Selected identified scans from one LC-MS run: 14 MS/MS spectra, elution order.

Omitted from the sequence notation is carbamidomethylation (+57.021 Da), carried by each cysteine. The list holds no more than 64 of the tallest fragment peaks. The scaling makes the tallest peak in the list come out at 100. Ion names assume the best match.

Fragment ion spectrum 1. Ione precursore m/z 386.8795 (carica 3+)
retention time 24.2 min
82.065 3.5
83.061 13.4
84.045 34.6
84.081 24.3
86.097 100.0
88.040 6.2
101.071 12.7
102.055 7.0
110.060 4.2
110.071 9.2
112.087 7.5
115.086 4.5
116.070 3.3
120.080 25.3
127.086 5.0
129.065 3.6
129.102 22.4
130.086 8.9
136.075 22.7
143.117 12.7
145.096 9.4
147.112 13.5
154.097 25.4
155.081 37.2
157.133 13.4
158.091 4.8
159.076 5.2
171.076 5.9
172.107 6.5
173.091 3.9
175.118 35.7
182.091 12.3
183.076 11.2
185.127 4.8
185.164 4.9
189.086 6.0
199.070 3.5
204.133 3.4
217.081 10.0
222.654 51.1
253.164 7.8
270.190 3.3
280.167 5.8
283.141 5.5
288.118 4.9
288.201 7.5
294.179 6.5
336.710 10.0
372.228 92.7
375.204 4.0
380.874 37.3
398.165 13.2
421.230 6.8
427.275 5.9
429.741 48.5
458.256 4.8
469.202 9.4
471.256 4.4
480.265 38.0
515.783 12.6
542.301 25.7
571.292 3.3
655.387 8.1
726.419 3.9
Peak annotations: 84.05 (immonium Q-NH3), 86.10 (immonium L/I), 88.04 (immonium D), 101.07 (a1), 112.09 (immonium R-NH3), 145.10 (AT-CO internal), 155.08 (AT-H2O internal), 157.13 (AI-CO internal), 158.09 (y1-NH3), 172.11 (a2), 173.09 (AT internal), 175.12 (y1), 182.09 (b2-H2O), 183.08 (b2-NH3), 185.13 (AI internal), 189.09 (TD-CO internal), 199.07 (TD-H2O internal), 217.08 (TD internal), 222.65 (y3 2+), 270.19 (y2-H2O), 280.17 (y4 2+), 283.14 (b3-H2O), 288.12 (ATD internal), 288.20 (y2), 336.71 (y5 2+), 372.23 (y6 2+), 380.87 (parent-H2O 3+), 398.17 (b4-H2O), 421.23 (y7-NH3 2+), 427.28 (y3-NH3), 429.74 (y7 2+), 469.20 (b5-H2O), 471.26 (y8-H2O 2+), 480.27 (y8 2+), 515.78 (y9 2+), 542.30 (y4-NH3), 655.39 (y5-NH3), 726.42 (y6-NH3)
Candidates:
1. QATDAIDRLR | 0.99
Mods: none | Cleavages seen: 9 of 9 | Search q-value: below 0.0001

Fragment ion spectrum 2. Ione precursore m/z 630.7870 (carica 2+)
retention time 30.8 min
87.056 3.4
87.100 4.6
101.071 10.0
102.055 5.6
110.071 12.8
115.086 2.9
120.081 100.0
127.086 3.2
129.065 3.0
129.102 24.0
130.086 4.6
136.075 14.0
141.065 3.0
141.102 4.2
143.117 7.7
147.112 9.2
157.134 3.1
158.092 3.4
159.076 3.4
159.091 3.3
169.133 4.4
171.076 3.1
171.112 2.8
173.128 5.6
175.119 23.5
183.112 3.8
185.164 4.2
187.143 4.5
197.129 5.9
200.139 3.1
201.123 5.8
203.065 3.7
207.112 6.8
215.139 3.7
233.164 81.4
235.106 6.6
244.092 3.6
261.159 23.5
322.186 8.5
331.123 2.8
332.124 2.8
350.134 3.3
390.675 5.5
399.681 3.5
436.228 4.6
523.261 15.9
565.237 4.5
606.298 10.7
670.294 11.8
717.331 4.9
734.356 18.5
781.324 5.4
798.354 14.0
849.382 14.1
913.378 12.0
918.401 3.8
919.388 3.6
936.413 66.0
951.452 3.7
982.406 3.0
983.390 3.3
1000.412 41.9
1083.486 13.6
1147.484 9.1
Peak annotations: 87.06 (immonium N), 101.07 (immonium Q), 120.08 (immonium F), 158.09 (y1-NH3), 175.12 (y1), 203.07 (SD internal), 207.11 (FS-CO internal), 233.16 (a2), 235.11 (FS internal), 244.09 (DQ internal), 261.16 (b2), 322.19 (y2), 331.12 (SDQ internal), 332.12 (FSD-H2O internal), 350.13 (FSD internal), 390.68 (y6-H2O 2+), 399.68 (y6 2+), 436.23 (y3), 523.26 (y4), 565.24 (y9-H2O 2+), 606.30 (y5-CH4SO), 670.29 (y5), 734.36 (y6-CH4SO), 781.32 (y6-NH3), 798.35 (y6), 849.38 (y7-CH4SO), 913.38 (y7), 936.41 (y8-CH4SO), 982.41 (y8-H2O), 983.39 (y8-NH3), 1000.41 (y8), 1083.49 (y9-CH4SO), 1147.48 (y9)
Candidates:
1. IFSDQM(+15.99)SNFR | 0.99
Mods: oxidation on M6 | Cleavages seen: 9 of 9 | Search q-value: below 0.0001

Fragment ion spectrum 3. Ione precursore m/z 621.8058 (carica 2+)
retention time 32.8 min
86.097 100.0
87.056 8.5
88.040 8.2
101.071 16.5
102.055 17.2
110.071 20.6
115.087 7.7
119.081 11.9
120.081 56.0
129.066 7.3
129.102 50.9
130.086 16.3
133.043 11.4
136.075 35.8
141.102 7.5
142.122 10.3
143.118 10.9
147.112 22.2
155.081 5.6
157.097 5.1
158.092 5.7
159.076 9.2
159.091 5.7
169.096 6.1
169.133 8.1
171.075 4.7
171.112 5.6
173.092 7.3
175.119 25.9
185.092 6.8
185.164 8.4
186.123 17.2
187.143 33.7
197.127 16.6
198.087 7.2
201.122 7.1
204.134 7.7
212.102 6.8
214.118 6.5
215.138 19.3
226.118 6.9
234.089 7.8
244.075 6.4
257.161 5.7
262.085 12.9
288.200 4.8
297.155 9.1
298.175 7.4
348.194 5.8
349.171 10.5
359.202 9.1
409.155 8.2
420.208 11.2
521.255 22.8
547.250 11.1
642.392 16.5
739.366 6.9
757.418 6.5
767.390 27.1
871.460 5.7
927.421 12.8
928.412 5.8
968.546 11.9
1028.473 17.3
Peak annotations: 86.10 (immonium L/I), 88.04 (immonium D), 120.08 (immonium F), 129.10 (y1-H2O), 130.09 (y1-NH3), 133.04 (immonium C(cam)), 147.11 (y1), 155.08 (TA-H2O internal), 159.08 (AS internal), 173.09 (TA internal), 187.14 (a2), 197.13 (b2-H2O), 201.12 (VT internal), 215.14 (b2), 234.09 (TC-CO internal), 244.08 (TC-H2O internal), 262.09 (TC internal), 298.18 (b3-H2O), 349.17 (y3), 409.16 (TCF internal), 420.21 (y4), 521.26 (y5), 767.39 (y7), 927.42 (y8), 1028.47 (y9)
Candidates:
1. LTTCFVTASDK | 0.99
Mods: only the fixed ones | Cleavages seen: 7 of 10 | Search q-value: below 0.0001

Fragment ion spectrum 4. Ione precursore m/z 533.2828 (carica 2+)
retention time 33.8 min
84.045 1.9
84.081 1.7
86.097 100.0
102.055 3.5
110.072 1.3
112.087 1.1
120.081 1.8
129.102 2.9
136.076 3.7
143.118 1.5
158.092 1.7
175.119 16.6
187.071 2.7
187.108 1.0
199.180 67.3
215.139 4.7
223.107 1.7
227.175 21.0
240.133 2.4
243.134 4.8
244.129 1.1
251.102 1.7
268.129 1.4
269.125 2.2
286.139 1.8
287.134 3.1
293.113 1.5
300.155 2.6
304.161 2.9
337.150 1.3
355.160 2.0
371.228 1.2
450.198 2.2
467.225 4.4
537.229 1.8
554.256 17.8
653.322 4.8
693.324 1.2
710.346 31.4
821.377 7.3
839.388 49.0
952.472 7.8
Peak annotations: 84.05 (immonium E-H2O), 86.10 (immonium L/I), 102.06 (immonium E), 112.09 (immonium R-NH3), 136.08 (immonium Y), 158.09 (y1-NH3), 175.12 (y1), 187.07 (EG internal), 187.11 (VS internal), 199.18 (a2), 215.14 (LE-CO internal), 223.11 (SY-CO internal), 227.18 (b2), 243.13 (LE internal), 244.13 (GVS internal), 251.10 (SY internal), 268.13 (EGV-H2O internal), 286.14 (EGV internal), 287.13 (y2-NH3), 293.11 (YE internal), 300.16 (LEG internal), 304.16 (y2), 450.20 (y3-NH3), 467.23 (y3), 537.23 (y4-NH3), 554.26 (y4), 653.32 (y5), 693.32 (y6-NH3), 710.35 (y6), 821.38 (y7-H2O), 839.39 (y7), 952.47 (y8)
Candidates:
1. LLEGVSYER | 0.99
Mods: none | Cleavages seen: 8 of 8 | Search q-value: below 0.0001

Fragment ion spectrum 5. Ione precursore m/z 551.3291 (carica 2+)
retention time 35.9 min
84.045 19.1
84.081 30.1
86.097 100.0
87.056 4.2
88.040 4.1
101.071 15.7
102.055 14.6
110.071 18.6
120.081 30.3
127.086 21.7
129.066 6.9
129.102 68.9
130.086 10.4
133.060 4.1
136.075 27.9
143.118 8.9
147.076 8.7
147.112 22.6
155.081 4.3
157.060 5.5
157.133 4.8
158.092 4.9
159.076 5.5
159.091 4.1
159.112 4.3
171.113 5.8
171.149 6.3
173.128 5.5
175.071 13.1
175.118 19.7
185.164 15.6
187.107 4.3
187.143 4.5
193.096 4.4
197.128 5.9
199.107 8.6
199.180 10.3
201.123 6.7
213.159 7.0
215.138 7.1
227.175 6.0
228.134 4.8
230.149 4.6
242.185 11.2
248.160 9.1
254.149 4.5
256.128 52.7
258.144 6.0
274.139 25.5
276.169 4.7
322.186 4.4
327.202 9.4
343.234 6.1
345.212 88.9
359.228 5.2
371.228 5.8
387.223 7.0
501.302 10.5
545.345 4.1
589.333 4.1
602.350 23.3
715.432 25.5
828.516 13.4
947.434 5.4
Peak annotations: 84.08 (immonium K-NH3), 86.10 (immonium L/I), 129.10 (y1-H2O), 130.09 (y1-NH3), 147.08 (a2), 147.11 (y1), 157.06 (b2-H2O), 159.08 (TG internal), 159.11 (SV-CO internal), 171.11 (PT-CO internal), 175.07 (b2), 185.16 (VI-CO internal), 187.11 (SV internal), 187.14 (IT-CO internal), 197.13 (VP internal), 199.11 (PT internal), 199.18 (II-CO internal), 213.16 (VI internal), 215.14 (IT internal), 227.18 (II internal), 230.15 (y2-H2O), 248.16 (y2), 254.15 (GVP internal), 256.13 (b3-H2O), 258.14 (TGV internal), 274.14 (b3), 327.20 (y3-H2O), 345.21 (y3), 359.23 (a4), 371.23 (ITGV internal), 387.22 (b4), 501.30 (y5), 602.35 (y6), 715.43 (y7), 828.52 (y8)
Candidates:
1. SSVIITGVPTK | 0.99
Mods: none | Cleavages seen: 8 of 10 | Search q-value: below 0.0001

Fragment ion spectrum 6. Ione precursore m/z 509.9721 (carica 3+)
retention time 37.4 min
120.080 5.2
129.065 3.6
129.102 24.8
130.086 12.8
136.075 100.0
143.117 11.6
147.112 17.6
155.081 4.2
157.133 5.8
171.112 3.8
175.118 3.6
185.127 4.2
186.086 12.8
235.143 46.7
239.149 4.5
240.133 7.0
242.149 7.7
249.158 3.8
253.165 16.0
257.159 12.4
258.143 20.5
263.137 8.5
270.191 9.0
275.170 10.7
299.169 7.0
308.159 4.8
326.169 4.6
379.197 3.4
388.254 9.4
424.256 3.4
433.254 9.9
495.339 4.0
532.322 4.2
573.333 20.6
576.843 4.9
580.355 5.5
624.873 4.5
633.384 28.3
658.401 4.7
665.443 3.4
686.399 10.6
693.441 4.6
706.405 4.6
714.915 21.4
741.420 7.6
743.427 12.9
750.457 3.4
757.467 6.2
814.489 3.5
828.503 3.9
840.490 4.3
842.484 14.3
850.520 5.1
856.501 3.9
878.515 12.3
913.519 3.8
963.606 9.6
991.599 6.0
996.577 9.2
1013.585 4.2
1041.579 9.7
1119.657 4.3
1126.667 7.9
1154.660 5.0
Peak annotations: 129.10 (y1-H2O), 130.09 (y1-NH3), 136.08 (immonium Y), 143.12 (GI-CO internal), 147.11 (y1), 155.08 (PG internal), 171.11 (GI internal), 186.09 (GQ internal), 235.14 (a2), 242.15 (QL internal), 257.16 (y2-H2O), 258.14 (y2-NH3), 263.14 (b2), 270.19 (LR internal), 275.17 (y2), 299.17 (IGQ internal), 388.25 (y3), 424.26 (PGVGI internal), 433.25 (YLR internal), 532.32 (b4), 573.33 (y5), 576.84 (y11 2+), 624.87 (y12-NH3 2+), 633.38 (y12 2+), 658.40 (a6), 686.40 (b6), 706.41 (y13-NH3 2+), 714.92 (y13 2+), 814.49 (a8), 842.48 (b8), 996.58 (y10)
Candidates:
1. VYLRPGVGIGQLQK | 0.99
Mods: none | Cleavages seen: 10 of 13 | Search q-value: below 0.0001

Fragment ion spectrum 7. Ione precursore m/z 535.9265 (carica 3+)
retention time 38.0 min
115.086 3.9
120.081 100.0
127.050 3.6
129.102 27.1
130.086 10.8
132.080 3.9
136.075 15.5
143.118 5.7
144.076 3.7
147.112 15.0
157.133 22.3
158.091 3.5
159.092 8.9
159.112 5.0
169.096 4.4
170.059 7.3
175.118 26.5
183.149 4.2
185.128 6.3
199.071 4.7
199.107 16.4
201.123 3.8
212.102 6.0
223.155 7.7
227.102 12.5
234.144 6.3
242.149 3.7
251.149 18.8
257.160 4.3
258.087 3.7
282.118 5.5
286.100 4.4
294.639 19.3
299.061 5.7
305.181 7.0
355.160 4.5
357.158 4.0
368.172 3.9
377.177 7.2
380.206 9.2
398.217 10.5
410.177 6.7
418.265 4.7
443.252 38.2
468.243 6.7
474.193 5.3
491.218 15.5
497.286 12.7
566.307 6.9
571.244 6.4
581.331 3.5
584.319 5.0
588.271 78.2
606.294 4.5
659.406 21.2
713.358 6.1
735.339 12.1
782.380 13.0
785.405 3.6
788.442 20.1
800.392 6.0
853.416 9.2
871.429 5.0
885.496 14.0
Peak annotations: 120.08 (immonium F), 158.09 (y1-NH3), 175.12 (y1), 212.10 (PN internal), 223.16 (a2), 251.15 (b2), 294.64 (y5 2+), 368.17 (y6 2+), 377.18 (y3), 380.21 (b3-H2O), 398.22 (b3), 474.19 (y4-NH3), 491.22 (y4), 497.29 (b4), 566.31 (b5-H2O), 571.24 (y5-NH3), 584.32 (b5), 588.27 (y5), 606.29 (b11-H2O 2+), 713.36 (b6), 735.34 (y6), 782.38 (b7-H2O), 800.39 (b7), 853.42 (b8-H2O), 871.43 (b8)
Candidates:
1. HLFVSESAFPNSDR | 0.99
Mods: none | Cleavages seen: 11 of 13 | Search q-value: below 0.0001
Likely also present: ALPEGALIASK, charge 2, m/z 535.32; its peaks: 147.11 (y1), 185.13 (b2), 234.14 (y2), 305.18 (y3), 418.27 (y4), 468.24 (b5), 659.41 (y7), 885.50 (y9)

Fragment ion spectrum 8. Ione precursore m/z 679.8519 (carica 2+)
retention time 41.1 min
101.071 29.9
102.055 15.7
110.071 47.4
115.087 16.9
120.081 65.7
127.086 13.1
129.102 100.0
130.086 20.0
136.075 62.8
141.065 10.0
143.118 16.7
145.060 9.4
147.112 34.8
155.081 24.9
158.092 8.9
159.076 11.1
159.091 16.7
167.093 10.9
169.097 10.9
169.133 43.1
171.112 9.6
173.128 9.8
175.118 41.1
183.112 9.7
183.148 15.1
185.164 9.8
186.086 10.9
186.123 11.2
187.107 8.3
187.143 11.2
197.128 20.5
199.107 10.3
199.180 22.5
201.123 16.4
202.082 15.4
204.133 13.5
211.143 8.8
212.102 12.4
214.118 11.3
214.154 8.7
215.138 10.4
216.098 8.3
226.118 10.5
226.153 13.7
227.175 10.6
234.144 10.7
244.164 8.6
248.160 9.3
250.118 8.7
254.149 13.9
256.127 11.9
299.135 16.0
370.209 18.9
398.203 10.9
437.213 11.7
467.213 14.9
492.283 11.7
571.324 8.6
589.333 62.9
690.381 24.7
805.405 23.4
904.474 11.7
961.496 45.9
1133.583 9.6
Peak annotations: 120.08 (immonium F), 129.10 (y1-H2O), 130.09 (y1-NH3), 145.06 (b2), 147.11 (y1), 202.08 (b3), 212.10 (GGP internal), 248.16 (y2), 254.15 (GPV internal), 299.14 (b4), 370.21 (a5), 398.20 (b5), 437.21 (b6-H2O), 492.28 (y4), 571.32 (y5-H2O), 589.33 (y5), 690.38 (y6), 805.41 (y7), 904.47 (y8), 961.50 (y9)
Candidates:
1. SGGPVGVDTPPFTK | 0.99
Mods: none | Cleavages seen: 11 of 13 | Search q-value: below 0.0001

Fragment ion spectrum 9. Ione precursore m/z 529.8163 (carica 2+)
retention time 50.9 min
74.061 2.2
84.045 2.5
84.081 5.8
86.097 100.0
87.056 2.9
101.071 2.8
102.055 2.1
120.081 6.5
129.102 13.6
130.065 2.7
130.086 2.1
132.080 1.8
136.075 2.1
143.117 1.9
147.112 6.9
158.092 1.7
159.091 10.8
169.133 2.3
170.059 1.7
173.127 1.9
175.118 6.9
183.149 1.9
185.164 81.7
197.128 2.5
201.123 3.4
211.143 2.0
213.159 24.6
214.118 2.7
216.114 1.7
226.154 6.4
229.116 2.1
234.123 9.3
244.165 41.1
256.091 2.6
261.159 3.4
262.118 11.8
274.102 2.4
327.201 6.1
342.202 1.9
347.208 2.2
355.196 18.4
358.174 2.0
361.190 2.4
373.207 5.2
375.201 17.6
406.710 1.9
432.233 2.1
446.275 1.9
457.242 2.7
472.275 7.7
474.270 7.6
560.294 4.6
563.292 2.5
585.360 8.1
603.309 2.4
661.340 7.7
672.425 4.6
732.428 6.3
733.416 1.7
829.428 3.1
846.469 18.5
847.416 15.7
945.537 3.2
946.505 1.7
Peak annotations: 84.05 (immonium E-H2O), 84.08 (immonium K-NH3), 86.10 (immonium L/I), 87.06 (immonium N), 102.06 (immonium E), 120.08 (immonium F), 129.10 (y1-H2O), 130.09 (y1-NH3), 147.11 (y1), 185.16 (a2), 201.12 (VE-CO internal), 213.16 (b2), 214.12 (VN internal), 226.15 (y2-H2O), 229.12 (VE internal), 234.12 (NF-CO internal), 244.17 (y2), 261.16 (FL internal), 262.12 (NF internal), 327.20 (b3), 342.20 (LVE internal), 355.20 (y3-H2O), 373.21 (y3), 375.20 (NFL internal), 446.28 (a4), 457.24 (b4-NH3), 472.28 (y4), 474.27 (b4), 585.36 (y5), 732.43 (y6), 846.47 (y7), 945.54 (y8)
Candidates:
1. LVNFLVEPK | 0.99
Mods: none | Cleavages seen: 8 of 8 | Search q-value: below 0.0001
Likely also present: LVWTQAWR, charge 2, m/z 530.29; its peaks: 175.12 (y1), 432.23 (y3), 560.29 (y4), 661.34 (y5), 847.42 (y6)

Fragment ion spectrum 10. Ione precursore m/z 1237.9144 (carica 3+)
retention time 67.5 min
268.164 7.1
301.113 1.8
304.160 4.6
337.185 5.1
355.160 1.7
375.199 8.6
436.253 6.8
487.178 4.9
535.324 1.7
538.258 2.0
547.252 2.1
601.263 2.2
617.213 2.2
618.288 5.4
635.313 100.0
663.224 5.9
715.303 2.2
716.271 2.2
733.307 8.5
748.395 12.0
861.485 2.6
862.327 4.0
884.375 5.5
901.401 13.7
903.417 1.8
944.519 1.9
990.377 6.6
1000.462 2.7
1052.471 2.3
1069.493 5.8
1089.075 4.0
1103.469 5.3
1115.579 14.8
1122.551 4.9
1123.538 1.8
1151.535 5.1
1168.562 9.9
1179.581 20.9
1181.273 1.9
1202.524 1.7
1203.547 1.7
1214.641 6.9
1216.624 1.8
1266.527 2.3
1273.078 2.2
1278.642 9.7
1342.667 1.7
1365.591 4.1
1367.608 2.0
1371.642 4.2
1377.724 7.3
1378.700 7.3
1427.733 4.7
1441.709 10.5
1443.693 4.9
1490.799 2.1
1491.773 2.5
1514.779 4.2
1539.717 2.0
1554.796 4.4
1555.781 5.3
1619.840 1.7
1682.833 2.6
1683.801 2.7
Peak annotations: 268.16 (PAV internal), 301.11 (NGE internal), 304.16 (y2), 337.19 (PAPA internal), 355.16 (ADPA internal), 375.20 (y3), 436.25 (PAPAV internal), 538.26 (y4), 547.25 (b5), 601.26 (b6-NH3), 618.29 (b6), 635.31 (y5), 663.22 (PESSM(+15.99)D internal), 715.30 (b7-H2O), 733.31 (b7), 748.40 (y6), 861.49 (y7), 884.38 (b9-NH3), 901.40 (b9), 944.52 (y8-CH4SO), 1052.47 (b11-NH3), 1069.49 (b11), 1115.58 (y10-CH4SO), 1122.55 (y9), 1151.54 (b12-NH3), 1168.56 (b12), 1179.58 (y10), 1214.64 (y11-CH4SO), 1278.64 (y11), 1441.71 (y12), 1490.80 (y13-CH4SO), 1554.80 (y13), 1682.83 (y14)
Candidates:
1. VFNGEADPAPAVPESSM(+15.99)DAQQLYVGNM(+15.99)LLPYAER | 0.99
Mods: oxidation on M17 and oxidation on M27 | Cleavages seen: 18 of 33 | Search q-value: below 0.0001

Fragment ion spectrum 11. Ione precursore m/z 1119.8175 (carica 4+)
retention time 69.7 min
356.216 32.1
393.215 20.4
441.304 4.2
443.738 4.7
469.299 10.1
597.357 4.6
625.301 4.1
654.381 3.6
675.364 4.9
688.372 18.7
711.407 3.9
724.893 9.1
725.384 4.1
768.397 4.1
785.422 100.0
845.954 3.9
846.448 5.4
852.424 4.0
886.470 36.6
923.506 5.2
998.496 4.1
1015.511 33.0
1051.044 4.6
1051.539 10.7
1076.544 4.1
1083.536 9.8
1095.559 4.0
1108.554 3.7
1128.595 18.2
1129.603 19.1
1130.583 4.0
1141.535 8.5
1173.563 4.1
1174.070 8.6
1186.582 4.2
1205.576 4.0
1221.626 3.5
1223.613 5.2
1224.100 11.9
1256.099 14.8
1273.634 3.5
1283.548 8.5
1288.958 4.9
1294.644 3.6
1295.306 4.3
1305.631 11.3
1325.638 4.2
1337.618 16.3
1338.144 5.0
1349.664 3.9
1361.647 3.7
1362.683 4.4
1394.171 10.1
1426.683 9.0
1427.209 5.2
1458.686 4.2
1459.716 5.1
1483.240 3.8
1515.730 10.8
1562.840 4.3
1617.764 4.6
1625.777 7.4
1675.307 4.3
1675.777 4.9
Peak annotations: 356.22 (b3), 393.22 (y8 2+), 441.30 (a4), 443.74 (y9 2+), 469.30 (b4), 597.36 (b5), 654.38 (b6), 675.36 (b12 2+), 688.37 (y7), 724.89 (b13 2+), 768.40 (y8-NH3), 785.42 (y8), 845.95 (b15 2+), 846.45 (b15 2+ M+1), 886.47 (y9), 923.51 (y17 2+), 1015.51 (y10), 1128.60 (y11), 1129.60 (y11 M+1), 1394.17 (b24 2+)
Candidates:
1. IELLQGPNNNKQVIELYTEDGM(+15.99)DRPFFAVIETPGSGNVVR | 0.90
Mods: oxidation on M22 | Cleavages seen: 14 of 39 | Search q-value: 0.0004

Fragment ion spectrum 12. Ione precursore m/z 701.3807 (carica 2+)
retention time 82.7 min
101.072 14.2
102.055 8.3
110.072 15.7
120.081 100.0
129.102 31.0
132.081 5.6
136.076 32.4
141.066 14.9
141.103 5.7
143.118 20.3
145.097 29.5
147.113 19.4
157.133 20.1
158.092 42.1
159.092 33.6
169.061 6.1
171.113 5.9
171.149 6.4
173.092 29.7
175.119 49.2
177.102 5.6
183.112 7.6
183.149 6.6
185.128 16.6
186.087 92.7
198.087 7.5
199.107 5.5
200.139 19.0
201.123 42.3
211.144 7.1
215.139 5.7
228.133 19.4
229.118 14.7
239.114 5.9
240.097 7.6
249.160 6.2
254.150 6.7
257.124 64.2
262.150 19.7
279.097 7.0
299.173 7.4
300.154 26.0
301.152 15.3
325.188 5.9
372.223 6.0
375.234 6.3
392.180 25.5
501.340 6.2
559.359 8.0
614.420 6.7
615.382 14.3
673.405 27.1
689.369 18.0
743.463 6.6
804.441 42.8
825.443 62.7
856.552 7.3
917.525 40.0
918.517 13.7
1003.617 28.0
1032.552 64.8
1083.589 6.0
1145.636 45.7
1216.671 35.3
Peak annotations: 157.13 (AL-CO internal), 158.09 (a2), 169.06 (b2-NH3), 175.12 (y1), 183.11 (LS-H2O internal), 185.13 (AL internal), 186.09 (b2), 201.12 (LS internal), 229.12 (LD internal), 239.11 (b3-H2O), 240.10 (b3-NH3), 257.12 (b3), 262.15 (y2), 299.17 (NAI internal), 300.15 (ALD internal), 375.23 (y3), 559.36 (y5), 673.41 (y6), 804.44 (y7), 917.53 (y8), 1032.55 (y9), 1145.64 (y10), 1216.67 (y11)
Candidates:
1. NAALDLMNAILSR | 0.99
Mods: none | Cleavages seen: 10 of 12 | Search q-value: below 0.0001

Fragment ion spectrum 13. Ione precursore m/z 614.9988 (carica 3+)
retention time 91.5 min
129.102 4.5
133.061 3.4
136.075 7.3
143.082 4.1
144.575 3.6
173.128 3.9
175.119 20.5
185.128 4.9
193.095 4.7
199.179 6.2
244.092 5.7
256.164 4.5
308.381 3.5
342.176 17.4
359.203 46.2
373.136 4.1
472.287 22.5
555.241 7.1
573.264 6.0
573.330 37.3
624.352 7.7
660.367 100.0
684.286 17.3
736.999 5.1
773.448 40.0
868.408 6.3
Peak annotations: 143.08 (AA internal), 175.12 (y1), 185.13 (IA internal), 244.09 (DQ internal), 256.16 (IAA internal), 342.18 (y3-NH3), 359.20 (y3), 373.14 (DQE internal), 472.29 (y4), 555.24 (b5-H2O), 573.33 (y5), 660.37 (y6), 684.29 (b6-H2O), 773.45 (y7), 868.41 (b8-H2O)
Candidates:
1. ESIDQEIAALISTIPSR | 0.90
Mods: none | Cleavages seen: 6 of 16 | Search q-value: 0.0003

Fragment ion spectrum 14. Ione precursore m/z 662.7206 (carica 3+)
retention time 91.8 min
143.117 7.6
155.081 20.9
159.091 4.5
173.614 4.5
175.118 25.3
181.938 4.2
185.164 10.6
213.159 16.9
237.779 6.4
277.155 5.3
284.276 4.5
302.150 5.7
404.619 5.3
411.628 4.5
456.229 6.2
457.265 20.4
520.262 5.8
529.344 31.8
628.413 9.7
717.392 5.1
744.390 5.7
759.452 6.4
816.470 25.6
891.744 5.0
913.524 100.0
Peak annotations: 155.08 (PG internal), 175.12 (y1), 185.16 (a2), 213.16 (b2), 277.16 (IY internal), 302.15 (MVA internal), 456.23 (PGMVA internal), 457.27 (y9 2+), 529.34 (y5), 628.41 (y6), 759.45 (y7), 816.47 (y8), 913.52 (y9)
Candidates:
1. VIYLETIAAVPGMVAAIVR | 0.90
Mods: none | Cleavages seen: 7 of 18 | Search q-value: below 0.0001

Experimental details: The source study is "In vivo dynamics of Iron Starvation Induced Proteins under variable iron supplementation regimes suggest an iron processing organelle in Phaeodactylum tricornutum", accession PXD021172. The sample derives from Phaeodactylum tricornutum. Conditions of this sample: material: cells. Peptides were produced with trypsin as the protease. What were the spectra measured on? Q Exactive Plus.